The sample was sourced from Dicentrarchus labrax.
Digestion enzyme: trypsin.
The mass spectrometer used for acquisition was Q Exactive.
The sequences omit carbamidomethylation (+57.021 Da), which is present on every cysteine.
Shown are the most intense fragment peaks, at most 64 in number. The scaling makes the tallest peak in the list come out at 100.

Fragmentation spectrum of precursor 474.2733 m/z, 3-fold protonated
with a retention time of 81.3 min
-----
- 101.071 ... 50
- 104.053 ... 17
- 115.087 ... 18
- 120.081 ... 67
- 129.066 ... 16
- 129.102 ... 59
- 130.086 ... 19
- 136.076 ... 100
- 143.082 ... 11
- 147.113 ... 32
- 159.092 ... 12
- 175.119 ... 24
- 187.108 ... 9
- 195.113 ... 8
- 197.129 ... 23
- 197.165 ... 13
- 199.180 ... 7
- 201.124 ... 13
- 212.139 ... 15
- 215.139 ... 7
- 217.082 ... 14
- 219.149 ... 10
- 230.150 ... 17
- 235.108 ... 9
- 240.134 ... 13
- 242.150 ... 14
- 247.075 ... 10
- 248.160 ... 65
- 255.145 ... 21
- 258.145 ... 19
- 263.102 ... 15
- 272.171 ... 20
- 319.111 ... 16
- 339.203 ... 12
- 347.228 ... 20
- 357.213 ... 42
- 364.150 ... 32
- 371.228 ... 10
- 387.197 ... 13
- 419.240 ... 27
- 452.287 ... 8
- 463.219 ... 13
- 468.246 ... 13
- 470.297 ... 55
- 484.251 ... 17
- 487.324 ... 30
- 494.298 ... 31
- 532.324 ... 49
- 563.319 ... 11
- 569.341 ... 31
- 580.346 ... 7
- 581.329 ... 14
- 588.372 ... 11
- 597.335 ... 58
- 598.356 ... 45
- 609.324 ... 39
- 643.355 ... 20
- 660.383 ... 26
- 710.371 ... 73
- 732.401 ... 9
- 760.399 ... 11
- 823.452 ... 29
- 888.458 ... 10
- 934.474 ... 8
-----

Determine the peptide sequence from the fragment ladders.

The precursor is at m/z 474.2733, its charge is 3+, and its neutral mass is 1419.798 Da.

With water plus a proton (19.018) as the starting point, the y ladder from the C-terminus reads:
y1 147.113: +128.095 = K
y2 248.160: +101.047 = T
y3 347.228: +99.068 = V
y4 494.298: +147.070 = F
y5 609.324: +115.026 = D
y6 710.371: +101.047 = T
y7 823.452: +113.081 = L/I
Between the last y ion and the whole peptide (MH+): 597.35 = a gap, left open

With a proton (1.007) as the starting point, the b ladder from the N-terminus reads:
b2 258.145: +257.138 = possibly E + K, or R + T (order not shown)
b3 357.213: +99.068 = V
b4 470.297: +113.084 = L/I
b5 598.356: +128.059 = Q

These steps get as far as [257.138 Da]VLQLTDFVTK, leaving the gaps open. Any L could be I.

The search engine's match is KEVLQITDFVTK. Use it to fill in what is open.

257.138 = KE (calculated 257.138)
The whole peptide comes to 1419.797 Da, against 1419.798 measured.

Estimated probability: 99%
Ion assignments: immonium Q = 101.071 | immonium F = 120.081 | y1-H2O = 129.102 | y1-NH3 = 130.086 | y1 = 147.113 | a2 = 230.150 | b2-H2O = 240.134 | y2 = 248.160 | b2 = 258.145 | b3-H2O = 339.203 | y3 = 347.228 | b3 = 357.213 | internal-TDF = 364.150 | b4-H2O = 452.287 | internal-TDFV = 463.219 | b4 = 470.297 | y4 = 494.298 | b5-H2O = 580.346 | b5-NH3 = 581.329 | b5 = 598.356 | y5 = 609.324 | y6 = 710.371 | y7 = 823.452